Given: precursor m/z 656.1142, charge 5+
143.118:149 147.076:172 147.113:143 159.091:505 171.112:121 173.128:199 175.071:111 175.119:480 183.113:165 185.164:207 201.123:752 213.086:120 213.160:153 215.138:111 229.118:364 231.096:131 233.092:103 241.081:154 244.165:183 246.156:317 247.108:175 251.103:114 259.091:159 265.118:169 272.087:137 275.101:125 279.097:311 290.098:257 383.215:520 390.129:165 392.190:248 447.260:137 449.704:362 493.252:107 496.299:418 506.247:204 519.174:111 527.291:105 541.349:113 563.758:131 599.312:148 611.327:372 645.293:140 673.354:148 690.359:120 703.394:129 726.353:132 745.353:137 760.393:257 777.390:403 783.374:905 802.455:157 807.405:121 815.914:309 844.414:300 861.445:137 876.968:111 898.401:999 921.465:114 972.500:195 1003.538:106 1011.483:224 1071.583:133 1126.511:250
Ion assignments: y1 = 175.119, y2 = 246.156, y3 = 383.215, y4 = 496.299, y5 = 611.327, y6 = 726.353, y7 = 783.374, y7^2 = 392.190, y8 = 898.401, y8^2 = 449.704, y9 = 1011.483, y9^2 = 506.247, y10 = 1126.511, y10^2 = 563.758, y11^2 = 645.293, b2 = 175.071, b3 = 290.098, b7 = 745.353, b8 = 844.414, b10 = 1071.583, b15^2 = 815.914, b3-H2O = 272.087, b10-H2O^2 = 527.291, b15-NH3^2 = 807.405, a2 = 147.076, DL-CO internal = 201.123, DL internal = 229.118, EE-CO internal = 231.096, EE-H2O internal = 241.081, YD-CO internal = 251.103, EE internal = 259.091, YD internal = 279.097, Imm-W = 159.091
Ranking:
* SSDLADRVKVWTSGQVEEYDLDGDDIHAR (0.99)
Calculated mass: 3275.5331 Da | Matched intensity: 68% | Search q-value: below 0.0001 | Observed mass: 3275.535 Da | Stretches of unproven order: L4-R7, K9-V10, W11-Q15, V16-E18

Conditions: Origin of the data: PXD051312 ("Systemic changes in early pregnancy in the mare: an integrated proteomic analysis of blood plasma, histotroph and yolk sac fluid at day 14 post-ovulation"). Biological source: Equus caballus. enzyme=trypsin. Fragmentation by HCD.